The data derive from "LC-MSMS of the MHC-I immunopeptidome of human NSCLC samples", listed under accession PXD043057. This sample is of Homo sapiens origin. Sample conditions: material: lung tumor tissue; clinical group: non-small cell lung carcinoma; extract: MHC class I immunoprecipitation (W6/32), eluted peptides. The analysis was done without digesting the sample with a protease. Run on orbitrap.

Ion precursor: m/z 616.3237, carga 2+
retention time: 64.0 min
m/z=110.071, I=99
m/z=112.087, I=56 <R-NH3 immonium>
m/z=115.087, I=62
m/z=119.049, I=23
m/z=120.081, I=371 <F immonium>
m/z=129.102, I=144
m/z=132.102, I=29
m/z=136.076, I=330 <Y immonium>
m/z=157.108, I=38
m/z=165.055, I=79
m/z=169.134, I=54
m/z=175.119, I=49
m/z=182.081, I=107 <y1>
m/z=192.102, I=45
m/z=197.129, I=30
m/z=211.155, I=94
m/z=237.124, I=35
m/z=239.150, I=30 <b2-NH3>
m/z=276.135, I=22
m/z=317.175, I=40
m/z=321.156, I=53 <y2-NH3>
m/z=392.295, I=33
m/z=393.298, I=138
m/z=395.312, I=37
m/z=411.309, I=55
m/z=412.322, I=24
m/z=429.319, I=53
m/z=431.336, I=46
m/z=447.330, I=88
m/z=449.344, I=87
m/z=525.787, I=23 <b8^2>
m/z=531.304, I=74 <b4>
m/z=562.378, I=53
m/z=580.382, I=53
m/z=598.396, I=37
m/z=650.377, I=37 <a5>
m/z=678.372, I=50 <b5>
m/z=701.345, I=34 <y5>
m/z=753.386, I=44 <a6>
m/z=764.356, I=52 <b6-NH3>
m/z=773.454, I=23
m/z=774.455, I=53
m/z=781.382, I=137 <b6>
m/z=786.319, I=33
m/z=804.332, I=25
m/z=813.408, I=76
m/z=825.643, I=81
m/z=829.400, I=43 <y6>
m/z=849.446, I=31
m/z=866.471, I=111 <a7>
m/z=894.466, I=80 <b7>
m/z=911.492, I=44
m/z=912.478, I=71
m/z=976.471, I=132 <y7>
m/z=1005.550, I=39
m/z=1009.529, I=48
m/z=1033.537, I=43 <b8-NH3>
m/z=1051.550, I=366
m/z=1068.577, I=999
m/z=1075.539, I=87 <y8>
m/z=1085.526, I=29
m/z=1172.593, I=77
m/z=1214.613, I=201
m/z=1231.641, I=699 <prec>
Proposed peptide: RVFQFCLRY, probability 99%
Chemical formula: C58H86N16O12S; Matched intensity: 41%; Bonds covered: 8 of 8